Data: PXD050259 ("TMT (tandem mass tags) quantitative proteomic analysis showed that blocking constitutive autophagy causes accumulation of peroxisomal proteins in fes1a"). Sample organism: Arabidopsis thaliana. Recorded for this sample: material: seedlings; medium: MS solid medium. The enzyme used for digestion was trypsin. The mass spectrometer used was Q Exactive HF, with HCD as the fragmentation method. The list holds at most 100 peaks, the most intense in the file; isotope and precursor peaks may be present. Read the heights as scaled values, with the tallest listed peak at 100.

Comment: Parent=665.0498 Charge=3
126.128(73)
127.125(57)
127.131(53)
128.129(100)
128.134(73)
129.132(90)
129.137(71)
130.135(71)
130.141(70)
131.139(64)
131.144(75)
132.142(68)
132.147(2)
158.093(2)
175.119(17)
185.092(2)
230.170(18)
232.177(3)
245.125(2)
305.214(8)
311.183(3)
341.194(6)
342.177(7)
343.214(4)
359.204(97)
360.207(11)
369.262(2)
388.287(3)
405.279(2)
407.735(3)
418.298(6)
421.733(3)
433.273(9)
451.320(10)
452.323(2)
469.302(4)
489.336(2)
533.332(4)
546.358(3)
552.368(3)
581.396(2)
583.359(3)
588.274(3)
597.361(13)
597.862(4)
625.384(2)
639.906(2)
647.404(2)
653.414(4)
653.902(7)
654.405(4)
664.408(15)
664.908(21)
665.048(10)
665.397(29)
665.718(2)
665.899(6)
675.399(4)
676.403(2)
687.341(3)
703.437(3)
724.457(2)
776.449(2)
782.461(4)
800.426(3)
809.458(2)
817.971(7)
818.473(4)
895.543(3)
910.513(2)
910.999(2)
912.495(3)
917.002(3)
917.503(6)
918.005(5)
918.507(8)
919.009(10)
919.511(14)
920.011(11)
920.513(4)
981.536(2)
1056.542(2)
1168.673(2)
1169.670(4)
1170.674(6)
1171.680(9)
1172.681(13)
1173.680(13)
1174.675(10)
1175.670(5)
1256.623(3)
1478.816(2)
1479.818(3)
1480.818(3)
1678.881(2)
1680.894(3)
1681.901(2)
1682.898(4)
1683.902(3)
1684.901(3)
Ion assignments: 128.129 -> reporter ion, 359.204 -> y3, 129.132 -> reporter ion, 131.144 -> reporter ion, 126.128 -> reporter ion, 128.134 -> reporter ion, 129.137 -> reporter ion, 130.135 -> reporter ion, 130.141 -> reporter ion, 132.142 -> reporter ion, 131.139 -> reporter ion, 127.125 -> reporter ion, 127.131 -> reporter ion, 175.119 -> y1, 597.361 -> b5^2, 360.207 -> y3 13C, 665.048 -> precursor^3, 305.214 -> tag ion, 817.971 -> b9^2, 342.177 -> y3-17, 653.902 -> b6^2, 341.194 -> y3-18, 654.405 -> b6^2 13C, 469.302 -> b3^2, 597.862 -> b5^2 13C, 533.332 -> b4^2, 818.473 -> b9^2 13C, 687.341 -> y6, 703.437 -> b7^2, 588.274 -> y5, 1256.623 -> y11, 800.426 -> y7, 1056.542 -> y9, 369.262 -> b1^2, 132.147 -> reporter ion, 158.093 -> y1-17, 245.125 -> y2-17, 185.092 -> internal PS, 809.458 -> b9-17^2
Proposed peptide: [TMTpro]-K[TMTpro]AEQQLVNDPSR [0.99]
Modified residues: a TMTpro tag on the N-terminus and a TMTpro tag on K1 | Formula: C73[13C]14H147N21[15N]4O27 | Theoretical neutral mass: 1992.1249 Da | Matched intensity: 77% | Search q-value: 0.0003 | Measured neutral mass: 1992.128 Da